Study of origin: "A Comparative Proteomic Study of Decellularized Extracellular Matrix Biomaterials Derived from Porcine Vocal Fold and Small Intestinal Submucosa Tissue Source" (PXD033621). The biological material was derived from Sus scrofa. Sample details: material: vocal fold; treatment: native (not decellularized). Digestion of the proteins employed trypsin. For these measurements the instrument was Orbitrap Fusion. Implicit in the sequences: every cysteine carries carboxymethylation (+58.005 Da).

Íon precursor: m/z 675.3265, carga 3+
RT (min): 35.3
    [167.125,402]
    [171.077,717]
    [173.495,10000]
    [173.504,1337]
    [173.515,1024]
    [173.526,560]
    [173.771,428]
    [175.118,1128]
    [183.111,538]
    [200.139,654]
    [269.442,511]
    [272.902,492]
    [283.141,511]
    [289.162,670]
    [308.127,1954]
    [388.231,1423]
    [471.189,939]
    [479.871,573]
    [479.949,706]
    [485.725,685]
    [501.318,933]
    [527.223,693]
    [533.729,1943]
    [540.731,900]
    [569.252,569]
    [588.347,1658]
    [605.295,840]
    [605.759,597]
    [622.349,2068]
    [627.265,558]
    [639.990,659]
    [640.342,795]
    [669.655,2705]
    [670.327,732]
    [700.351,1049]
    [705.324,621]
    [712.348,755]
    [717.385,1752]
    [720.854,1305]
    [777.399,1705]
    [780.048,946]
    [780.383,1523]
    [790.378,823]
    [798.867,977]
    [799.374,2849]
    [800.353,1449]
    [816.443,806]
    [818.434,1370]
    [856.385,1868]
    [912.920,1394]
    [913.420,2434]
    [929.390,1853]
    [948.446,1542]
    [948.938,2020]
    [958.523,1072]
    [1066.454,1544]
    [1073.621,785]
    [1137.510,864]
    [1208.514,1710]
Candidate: KALDSTTVAAHESEIYCK
Confidence: 99%
Other possibilities: none found
Mods: only the fixed ones
Cleavages seen: 13 of 17
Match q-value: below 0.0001
Observed mass: 2022.958 Da
Order taken from the database: S5-T7, S13-E14, C17-K18
Assignments:
- 183.111: b2-NH3
- 200.139: b2
- 308.127: y2
- 471.189: y3
- 533.729: y8++
- 569.252: y9++
- 669.655: prec-NH3+++
- 700.351: b7-NH3
- 712.348: b14-NH3++
- 717.385: b7
- 720.854: b14++
- 777.399: b15++
- 798.867: y14++
- 800.353: y6
- 816.443: b8
- 856.385: y15++
- 912.920: y16++
- 913.420: y16++ M+1
- 929.390: y7
- 948.446: y17++
- 958.523: b10
- 1066.454: y8
- 1137.510: y9
- 1208.514: y10